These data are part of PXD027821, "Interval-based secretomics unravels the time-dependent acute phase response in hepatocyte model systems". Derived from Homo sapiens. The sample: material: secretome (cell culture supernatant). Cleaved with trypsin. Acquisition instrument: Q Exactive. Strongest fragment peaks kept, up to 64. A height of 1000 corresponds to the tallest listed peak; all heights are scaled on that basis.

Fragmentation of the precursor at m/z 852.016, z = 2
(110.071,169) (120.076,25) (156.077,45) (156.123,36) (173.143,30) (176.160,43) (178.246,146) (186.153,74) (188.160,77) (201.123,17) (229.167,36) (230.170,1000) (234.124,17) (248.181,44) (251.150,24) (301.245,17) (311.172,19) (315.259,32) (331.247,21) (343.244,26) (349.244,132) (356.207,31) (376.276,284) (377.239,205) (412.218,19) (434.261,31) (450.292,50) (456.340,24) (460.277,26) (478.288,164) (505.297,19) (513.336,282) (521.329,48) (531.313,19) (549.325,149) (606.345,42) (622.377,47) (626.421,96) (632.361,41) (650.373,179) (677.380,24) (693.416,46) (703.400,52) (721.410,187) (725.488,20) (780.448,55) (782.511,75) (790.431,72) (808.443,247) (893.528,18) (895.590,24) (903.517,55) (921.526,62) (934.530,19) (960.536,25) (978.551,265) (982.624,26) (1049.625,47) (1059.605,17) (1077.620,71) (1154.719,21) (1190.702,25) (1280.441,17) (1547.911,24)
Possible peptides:
1. (+229.16)-FTATASLGVIHK(+229.16) | almost certain, 99%
Modified residues: a TMT 6/10/11-plex tag on the N-terminus and a TMT 6/10/11-plex tag on K12; Molecular formula: C73[13C]8H133N17[15N]2O20; Theoretical neutral mass: 1702.0183 Da; Backbone bonds with an ion: 11 of 11; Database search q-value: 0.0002; Source protein: 26S proteasome non-ATPase regulatory subunit 1 (PSMD1, Q99460); Species: Homo sapiens; Observed mass: 1702.017 Da; Stretches of unproven order: none
Ions assigned: H immonium at 110.07, internal-SL at 201.12, intact tag at 230.17, internal-IH at 251.15, a1 at 349.24, y1 at 376.28, b1 at 377.24, a2 at 450.29, b2-H2O at 460.28, b2 at 478.29, y2 at 513.34, a3 at 521.33, b3-H2O at 531.31, b3 at 549.33, a4 at 622.38, y3 at 626.42, b4-H2O at 632.36, b4 at 650.37, a5 at 693.42, b5-H2O at 703.40, b5 at 721.41, y4 at 725.49, a6 at 780.45, y5 at 782.51, b6-H2O at 790.43, b6 at 808.44, a7 at 893.53, y6 at 895.59, b7-H2O at 903.52, b7 at 921.53, b8-H2O at 960.54, b8 at 978.55, y7 at 982.62, a9 at 1049.63, b9-H2O at 1059.61, b9 at 1077.62, y9 at 1154.72, b10 at 1190.70